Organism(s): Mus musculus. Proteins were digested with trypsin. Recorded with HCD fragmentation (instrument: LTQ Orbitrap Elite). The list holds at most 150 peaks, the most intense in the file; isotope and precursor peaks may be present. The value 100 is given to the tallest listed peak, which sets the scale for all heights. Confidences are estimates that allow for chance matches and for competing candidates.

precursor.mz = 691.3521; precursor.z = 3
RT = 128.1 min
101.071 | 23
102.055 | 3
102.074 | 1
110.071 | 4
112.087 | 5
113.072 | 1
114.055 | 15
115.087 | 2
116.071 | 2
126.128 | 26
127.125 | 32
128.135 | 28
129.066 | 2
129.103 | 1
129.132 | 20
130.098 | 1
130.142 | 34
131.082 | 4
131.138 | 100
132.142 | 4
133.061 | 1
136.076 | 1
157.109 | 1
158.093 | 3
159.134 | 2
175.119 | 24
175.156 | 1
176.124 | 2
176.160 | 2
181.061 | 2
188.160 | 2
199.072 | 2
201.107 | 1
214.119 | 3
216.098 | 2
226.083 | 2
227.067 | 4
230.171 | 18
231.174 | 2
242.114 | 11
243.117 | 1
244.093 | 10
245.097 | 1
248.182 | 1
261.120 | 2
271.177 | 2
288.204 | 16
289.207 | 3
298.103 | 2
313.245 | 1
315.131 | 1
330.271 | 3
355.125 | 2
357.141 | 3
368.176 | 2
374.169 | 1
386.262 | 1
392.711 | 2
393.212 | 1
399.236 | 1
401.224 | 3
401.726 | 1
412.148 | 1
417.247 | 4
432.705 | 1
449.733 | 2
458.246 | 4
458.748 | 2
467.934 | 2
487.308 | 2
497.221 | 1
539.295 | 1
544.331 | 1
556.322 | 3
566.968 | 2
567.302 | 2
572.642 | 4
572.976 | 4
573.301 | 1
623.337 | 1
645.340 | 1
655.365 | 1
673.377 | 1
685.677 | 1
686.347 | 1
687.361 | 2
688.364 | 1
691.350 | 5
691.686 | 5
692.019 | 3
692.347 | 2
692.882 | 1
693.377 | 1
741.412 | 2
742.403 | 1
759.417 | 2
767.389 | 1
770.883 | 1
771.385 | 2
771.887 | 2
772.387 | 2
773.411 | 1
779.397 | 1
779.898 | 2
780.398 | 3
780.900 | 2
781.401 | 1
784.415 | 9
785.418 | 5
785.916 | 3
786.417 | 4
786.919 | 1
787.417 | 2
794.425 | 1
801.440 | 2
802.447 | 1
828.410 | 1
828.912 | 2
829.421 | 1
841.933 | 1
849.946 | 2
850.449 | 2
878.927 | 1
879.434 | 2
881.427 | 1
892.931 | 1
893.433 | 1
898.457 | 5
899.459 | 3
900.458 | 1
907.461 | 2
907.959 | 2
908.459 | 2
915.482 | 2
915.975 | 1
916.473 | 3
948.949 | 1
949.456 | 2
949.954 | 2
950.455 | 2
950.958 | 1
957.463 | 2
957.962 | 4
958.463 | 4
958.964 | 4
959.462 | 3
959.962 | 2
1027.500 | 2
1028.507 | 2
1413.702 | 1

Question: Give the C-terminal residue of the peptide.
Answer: Arginine, i.e. R.

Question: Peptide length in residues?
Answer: It contains 15 residues.

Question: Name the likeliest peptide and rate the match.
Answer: [Acetyl]-AQDQGEK[TMT6plex]ENPMRELR (confident)

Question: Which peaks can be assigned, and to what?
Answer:
101.071 immonium Q
102.055 immonium E
102.074 immonium Q iso1
112.087 immonium R-17
114.055 b1
126.128 tag reporter
127.125 tag reporter
128.135 tag reporter
129.132 tag reporter
130.142 tag reporter
131.138 tag reporter
132.142 tag reporter iso1
157.109 y1-18
158.093 y1-17
175.119 y1
176.124 y1 iso1
214.119 a2
216.098 int. QD-28
230.171 tag ion
231.174 tag ion iso1
242.114 b2
243.117 b2 iso1
244.093 int. QD
245.097 int. QD iso1
271.177 y2-17
288.204 y2
289.207 y2 iso1
315.131 int. QGE
357.141 b3
392.711 y6-17(2+)
393.212 y6-17(2+) iso1
399.236 y3-18
401.224 y6(2+)
401.726 y6(2+) iso1
417.247 y3
449.733 y7-17(2+)
458.246 y7(2+)
458.748 y7(2+) iso1
487.308 int. EK[TMT6plex]
544.331 int. GEK[TMT6plex]
556.322 y4-17
572.642 y12(3+)
572.976 y12(3+) iso1
673.377 int. GEK[TMT6plex]E
685.677 precursor-17(3+)
687.361 y5-17
688.364 y5-17 iso1
691.350 precursor(3+)
691.686 precursor(3+) iso1
692.019 precursor(3+) iso2
784.415 y6-17
785.418 y6-17 iso1
786.417 y6-17 iso2
787.417 y6-17 iso3
794.425 y11(2+)
801.440 y6
802.447 y6 iso1
828.410 b12(2+)
828.912 b12(2+) iso1
829.421 b12(2+) iso2
849.946 y12-17(2+)
850.449 y12-17(2+) iso1
892.931 b13(2+)
893.433 b13(2+) iso1
898.457 y7-17
899.459 y7-17 iso1
900.458 y7-17 iso2
907.461 y13-17(2+)
907.959 y13-17(2+) iso1
908.459 y13-17(2+) iso2
915.482 y7
1027.500 y8-17
1028.507 y8-17 iso1